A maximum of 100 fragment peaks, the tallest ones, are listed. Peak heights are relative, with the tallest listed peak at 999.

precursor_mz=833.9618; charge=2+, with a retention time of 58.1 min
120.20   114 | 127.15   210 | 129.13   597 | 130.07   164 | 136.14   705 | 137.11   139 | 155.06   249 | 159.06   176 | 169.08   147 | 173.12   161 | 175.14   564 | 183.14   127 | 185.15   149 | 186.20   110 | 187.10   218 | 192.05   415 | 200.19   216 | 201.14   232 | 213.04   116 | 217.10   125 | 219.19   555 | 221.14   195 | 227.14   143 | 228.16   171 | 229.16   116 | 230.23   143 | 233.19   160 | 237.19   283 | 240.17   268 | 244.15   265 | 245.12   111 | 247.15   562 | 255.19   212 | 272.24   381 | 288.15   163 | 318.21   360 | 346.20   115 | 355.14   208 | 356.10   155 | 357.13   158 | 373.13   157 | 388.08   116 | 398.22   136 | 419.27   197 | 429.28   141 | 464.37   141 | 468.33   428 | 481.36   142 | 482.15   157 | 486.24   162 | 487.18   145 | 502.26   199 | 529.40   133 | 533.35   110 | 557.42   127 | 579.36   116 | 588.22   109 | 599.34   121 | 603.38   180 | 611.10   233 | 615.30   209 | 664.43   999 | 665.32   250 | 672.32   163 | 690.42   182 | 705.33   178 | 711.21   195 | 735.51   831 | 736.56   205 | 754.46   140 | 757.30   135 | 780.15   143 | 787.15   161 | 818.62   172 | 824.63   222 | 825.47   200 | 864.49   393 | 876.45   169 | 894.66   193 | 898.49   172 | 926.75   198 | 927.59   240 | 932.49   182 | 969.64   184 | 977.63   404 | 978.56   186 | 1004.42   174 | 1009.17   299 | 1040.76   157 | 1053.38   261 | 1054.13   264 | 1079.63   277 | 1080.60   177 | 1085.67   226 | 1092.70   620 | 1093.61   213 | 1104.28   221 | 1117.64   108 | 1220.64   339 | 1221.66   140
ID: VFAEKDLEAPVPVPR
P(correct): 99%
Chemical formula: C77H123N19O22
Monoisotopic mass: 1665.9090 Da
Precursor error: +0.0 ppm
Backbone bonds with an ion: 11 of 14
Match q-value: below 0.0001
Observed mass: 1665.909 Da
Order not shown by the fragments: V1-F2, P10-V11, P12-V13
Peak assignments: 175.14 (y1); 272.24 (y2); 468.33 (y4); 664.43 (y6); 735.51 (y7); 864.49 (y8); 977.63 (y9); 1092.70 (y10); 1220.64 (y11); 611.10 (y11++); 247.15 (b2); 318.21 (b3); 690.42 (b6); 932.49 (b8); 255.19 (y2-NH3); 429.28 (b4-H2O); 557.42 (b5-H2O); 672.32 (b6-H2O); 219.19 (a2); 419.27 (a4); 120.20 (imm F); 665.32 (y6 13C); 736.56 (y7 13C); 978.56 (y9 13C); 1093.61 (y10 13C); 1221.66 (y11 13C)

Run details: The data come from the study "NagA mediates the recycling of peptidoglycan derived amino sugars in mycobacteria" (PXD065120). The analysed material came from Mycolicibacterium smegmatis. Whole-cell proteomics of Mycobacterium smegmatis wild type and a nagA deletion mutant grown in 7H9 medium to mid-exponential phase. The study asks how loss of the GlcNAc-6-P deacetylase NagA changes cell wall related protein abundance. Conditions of this sample: material: whole cells; medium: Middlebrook 7H9; time: mid-exponential phase (OD600 0.8); genotype: nagA deletion mutant. For digestion, trypsin was used. Spectra were acquired on Orbitrap Fusion. MS2 resolution: low (0.5 m/z tolerance).